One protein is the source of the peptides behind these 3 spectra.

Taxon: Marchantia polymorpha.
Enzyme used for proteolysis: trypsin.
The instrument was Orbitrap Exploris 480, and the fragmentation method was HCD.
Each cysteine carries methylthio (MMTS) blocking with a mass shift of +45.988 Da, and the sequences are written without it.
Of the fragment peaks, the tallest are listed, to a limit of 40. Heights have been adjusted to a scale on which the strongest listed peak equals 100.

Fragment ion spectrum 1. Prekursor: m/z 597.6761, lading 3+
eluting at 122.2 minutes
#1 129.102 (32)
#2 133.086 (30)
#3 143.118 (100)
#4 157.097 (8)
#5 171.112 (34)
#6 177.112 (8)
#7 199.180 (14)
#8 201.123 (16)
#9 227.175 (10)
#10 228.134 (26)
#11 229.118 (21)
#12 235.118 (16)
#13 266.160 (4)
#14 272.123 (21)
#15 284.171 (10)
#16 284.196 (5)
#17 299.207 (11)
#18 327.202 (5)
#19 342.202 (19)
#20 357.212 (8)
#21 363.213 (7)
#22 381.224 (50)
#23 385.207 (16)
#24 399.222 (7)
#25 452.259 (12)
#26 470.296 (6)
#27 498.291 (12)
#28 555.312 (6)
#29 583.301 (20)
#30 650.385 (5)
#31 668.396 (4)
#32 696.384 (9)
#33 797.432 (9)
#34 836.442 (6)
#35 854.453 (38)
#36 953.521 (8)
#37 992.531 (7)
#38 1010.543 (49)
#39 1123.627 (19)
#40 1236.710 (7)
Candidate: GLGVDILIGVGTIMAPHK
Estimated probability: 99%
Also possible: none
Matched peaks: 284.171 -> y2+, 381.224 -> y3+, 452.259 -> y4+, 583.301 -> y5+, 696.384 -> y6+, 797.432 -> y7+, 399.222 -> y7++, 854.453 -> y8+, 953.521 -> y9+, 1010.543 -> y10+, 1123.627 -> y11+, 1236.710 -> y12+, 171.112 -> b2+, 228.134 -> b3+, 327.202 -> b4+, 555.312 -> b6+, 668.396 -> b7+, 129.102 -> y1-H2O+, 266.160 -> y2-H2O+, 363.213 -> y3-H2O+, 836.442 -> y8-H2O+, 992.531 -> y10-H2O+, 650.385 -> b7-H2O+, 143.118 -> a2+, 299.207 -> a4+, 157.097 -> internal GV, 199.180 -> internal IL-CO, 201.123 -> internal DI-CO, 227.175 -> internal IL, 229.118 -> internal DI, 235.118 -> internal PH, 272.123 -> internal GVD, 284.196 -> internal LIG, 342.202 -> internal DIL, 385.207 -> internal LGVD

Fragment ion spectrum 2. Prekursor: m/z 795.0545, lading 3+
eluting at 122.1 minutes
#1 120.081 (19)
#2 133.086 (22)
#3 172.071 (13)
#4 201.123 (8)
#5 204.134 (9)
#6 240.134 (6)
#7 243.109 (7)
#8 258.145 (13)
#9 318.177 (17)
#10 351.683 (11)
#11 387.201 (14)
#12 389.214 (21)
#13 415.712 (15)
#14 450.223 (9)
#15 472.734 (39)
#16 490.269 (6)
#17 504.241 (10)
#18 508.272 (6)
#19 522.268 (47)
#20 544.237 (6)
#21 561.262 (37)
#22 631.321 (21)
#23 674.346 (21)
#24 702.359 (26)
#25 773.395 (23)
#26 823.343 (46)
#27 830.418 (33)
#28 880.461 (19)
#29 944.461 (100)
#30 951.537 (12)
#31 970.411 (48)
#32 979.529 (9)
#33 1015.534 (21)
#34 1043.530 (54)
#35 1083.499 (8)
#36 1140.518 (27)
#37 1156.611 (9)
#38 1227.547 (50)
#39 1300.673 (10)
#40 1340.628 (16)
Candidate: M(+15.99)RVLDAAGNVISGLFCIGDANGK
Estimated probability: 99%
Also possible: none
Matched peaks: 204.134 -> y2+, 318.177 -> y3+, 389.214 -> y4+, 504.241 -> y5+, 561.262 -> y6+, 674.346 -> y7+, 823.343 -> y8+, 970.411 -> y9+, 1083.499 -> y10+, 1140.518 -> y11+, 1227.547 -> y12+, 1340.628 -> y13+, 631.321 -> b5+, 702.359 -> b6+, 351.683 -> b6++, 773.395 -> b7+, 387.201 -> b7++, 830.418 -> b8+, 415.712 -> b8++, 944.461 -> b9+, 472.734 -> b9++, 1043.530 -> b10+, 522.268 -> b10++, 1156.611 -> b11+, 1300.673 -> b13+, 544.237 -> y6-NH3+, 880.461 -> b9-CH4SO+, 979.529 -> b10-CH4SO+, 1015.534 -> a10+, 172.071 -> internal GN, 201.123 -> internal IS, 240.134 -> internal ISG-H2O, 243.109 -> internal AGN, 258.145 -> internal ISG, 120.081 -> imm F

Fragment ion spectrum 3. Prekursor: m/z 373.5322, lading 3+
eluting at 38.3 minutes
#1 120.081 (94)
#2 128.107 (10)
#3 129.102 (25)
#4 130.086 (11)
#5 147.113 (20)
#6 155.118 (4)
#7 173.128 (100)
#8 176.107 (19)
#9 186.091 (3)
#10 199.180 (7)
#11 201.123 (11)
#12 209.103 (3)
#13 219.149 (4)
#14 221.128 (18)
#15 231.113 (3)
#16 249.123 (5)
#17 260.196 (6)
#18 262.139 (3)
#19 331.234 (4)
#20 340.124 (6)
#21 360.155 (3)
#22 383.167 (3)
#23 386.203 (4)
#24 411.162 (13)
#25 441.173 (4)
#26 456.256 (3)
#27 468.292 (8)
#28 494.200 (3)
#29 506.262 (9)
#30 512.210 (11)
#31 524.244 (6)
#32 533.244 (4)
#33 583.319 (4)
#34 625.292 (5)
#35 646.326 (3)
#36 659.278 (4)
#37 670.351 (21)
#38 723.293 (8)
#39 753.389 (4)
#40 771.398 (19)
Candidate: TVFTSDHALK
Estimated probability: 99%
Also possible: none
Matched peaks: 147.113 -> y1+, 260.196 -> y2+, 331.234 -> y3+, 468.292 -> y4+, 583.319 -> y5+, 670.351 -> y6+, 771.398 -> y7+, 386.203 -> y7++, 201.123 -> b2+, 129.102 -> y1-H2O+, 130.086 -> y1-NH3+, 753.389 -> y7-H2O+, 173.128 -> a2+, 209.103 -> internal HA, 221.128 -> internal FT-CO, 231.113 -> internal FT-H2O, 249.123 -> internal FT, 340.124 -> internal SDH, 411.162 -> internal SDHA, 441.173 -> internal TSDH, 120.081 -> imm F

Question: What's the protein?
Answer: Dihydrolipoyl dehydrogenase (AXG93_369s1030, A0A176VSI1).

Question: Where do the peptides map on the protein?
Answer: GLGVDILIGVGTIMAPHK (195-212), TVFTSDHALK (250-259), MRVLDAAGNVISGLFCIGDANGK (395-417).

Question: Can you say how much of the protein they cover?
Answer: The peptides include 51 of the 580 residues of the protein (9%).